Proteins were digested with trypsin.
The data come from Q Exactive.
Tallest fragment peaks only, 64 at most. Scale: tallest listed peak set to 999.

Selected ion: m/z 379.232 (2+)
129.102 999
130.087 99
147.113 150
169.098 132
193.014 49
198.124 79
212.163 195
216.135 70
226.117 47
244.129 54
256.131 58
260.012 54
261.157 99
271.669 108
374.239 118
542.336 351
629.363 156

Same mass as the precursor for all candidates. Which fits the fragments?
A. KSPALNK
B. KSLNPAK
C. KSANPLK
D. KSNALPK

Option A: KSPALNK. Matched b and y ions per candidate: 7 for A, 5 for B, 5 for C and 5 for D.

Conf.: 0.99
Marked peaks: 147.11 y1+; 261.16 y2+; 374.24 y3+; 542.34 y5+; 271.67 y5++; 629.36 y6+; 216.14 b2+; 129.10 y1-H2O+; 130.09 y1-NH3+; 244.13 y2-NH3+; 198.12 b2-H2O+; 169.10 PA internal; 256.13 SPA internal